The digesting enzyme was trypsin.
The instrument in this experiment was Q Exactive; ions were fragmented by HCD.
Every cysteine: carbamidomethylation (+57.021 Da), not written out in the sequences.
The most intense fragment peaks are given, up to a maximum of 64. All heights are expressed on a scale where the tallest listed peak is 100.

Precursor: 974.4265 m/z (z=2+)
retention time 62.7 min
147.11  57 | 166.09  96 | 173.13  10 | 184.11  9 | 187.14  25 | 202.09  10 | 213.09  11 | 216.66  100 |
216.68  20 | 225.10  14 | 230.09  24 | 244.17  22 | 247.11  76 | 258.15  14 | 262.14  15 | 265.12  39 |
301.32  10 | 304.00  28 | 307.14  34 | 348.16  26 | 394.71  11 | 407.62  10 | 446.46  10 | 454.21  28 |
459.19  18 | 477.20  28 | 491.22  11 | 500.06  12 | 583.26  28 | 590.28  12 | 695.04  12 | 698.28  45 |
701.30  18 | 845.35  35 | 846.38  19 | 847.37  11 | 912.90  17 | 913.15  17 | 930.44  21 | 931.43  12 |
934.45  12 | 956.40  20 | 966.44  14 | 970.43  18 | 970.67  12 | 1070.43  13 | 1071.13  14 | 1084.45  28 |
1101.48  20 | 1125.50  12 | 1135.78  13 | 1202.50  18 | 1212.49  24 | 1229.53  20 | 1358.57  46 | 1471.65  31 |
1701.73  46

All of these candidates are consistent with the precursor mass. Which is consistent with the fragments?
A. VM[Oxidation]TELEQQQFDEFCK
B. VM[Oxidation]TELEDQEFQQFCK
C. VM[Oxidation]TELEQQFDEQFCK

A, that is, VM[Oxidation]TELEQQQFDEFCK. Looking at matched b and y ions, we get 15 for A, 11 for B and 12 for C.

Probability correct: 0.99
Assigned peaks: 147.11: y1 | 247.11: b2 | 307.14: y2 | 348.16: b3 | 454.21: y3 | 459.19: b4-H2O | 477.20: b4 | 583.26: y4 | 590.28: b5 | 698.28: y5 | 845.35: y6 | 956.40: y7-NH3 | 1084.45: y8-NH3 | 1101.48: y8 | 1212.49: y9-NH3 | 1229.53: y9 | 1358.57: y10 | 1471.65: y11 | 1701.73: y13